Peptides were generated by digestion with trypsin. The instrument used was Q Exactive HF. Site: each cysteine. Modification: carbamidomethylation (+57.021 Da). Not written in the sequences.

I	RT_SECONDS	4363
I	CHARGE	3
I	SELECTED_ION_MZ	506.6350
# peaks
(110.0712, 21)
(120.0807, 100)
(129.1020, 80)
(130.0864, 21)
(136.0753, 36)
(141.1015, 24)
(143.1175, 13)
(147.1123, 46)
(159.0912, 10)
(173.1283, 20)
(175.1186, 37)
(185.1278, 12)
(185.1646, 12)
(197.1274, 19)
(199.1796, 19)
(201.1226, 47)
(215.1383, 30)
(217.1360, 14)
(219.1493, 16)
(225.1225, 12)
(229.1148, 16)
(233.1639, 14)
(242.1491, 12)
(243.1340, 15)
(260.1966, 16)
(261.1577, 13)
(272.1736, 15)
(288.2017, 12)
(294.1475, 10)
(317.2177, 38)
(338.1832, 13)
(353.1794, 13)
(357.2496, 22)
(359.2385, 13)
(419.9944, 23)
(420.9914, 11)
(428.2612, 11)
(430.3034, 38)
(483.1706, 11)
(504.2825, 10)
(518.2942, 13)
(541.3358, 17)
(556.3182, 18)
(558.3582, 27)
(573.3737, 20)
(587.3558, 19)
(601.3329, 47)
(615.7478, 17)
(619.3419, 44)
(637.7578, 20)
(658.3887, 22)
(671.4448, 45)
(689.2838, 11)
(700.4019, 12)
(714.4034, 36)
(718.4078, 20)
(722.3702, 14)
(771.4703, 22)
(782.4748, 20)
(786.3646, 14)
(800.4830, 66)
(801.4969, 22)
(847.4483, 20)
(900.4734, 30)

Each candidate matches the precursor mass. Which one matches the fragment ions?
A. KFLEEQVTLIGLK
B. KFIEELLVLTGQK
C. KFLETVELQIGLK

Answer: C
b and y ions matched to peaks: 5 for A, 2 for B and 11 for C.

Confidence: confident, 99%
Fragment ions:
147.1123 y(1)
260.1966 y(2)
317.2177 y(3)
430.3034 y(4)
558.3582 y(5)
671.4448 y(6)
800.4830 y(7)
518.2942 b(4)
619.3419 b(5)
718.4078 b(6)
847.4483 b(7)
129.1020 y(1)-H2O
130.0864 y(1)-NH3
541.3358 y(5)-NH3
782.4748 y(7)-H2O
556.3182 y(10)-H2O(2+)
601.3329 b(5)-H2O
700.4019 b(6)-H2O
173.1283 int(TV-CO)
201.1226 int(TV)
215.1383 int(LE-CO)
225.1225 int(LE-H2O)
229.1148 int(VE)
233.1639 int(FL-CO)
242.1491 int(LQ)
243.1340 int(LE)
261.1577 int(FL)
120.0807 F immonium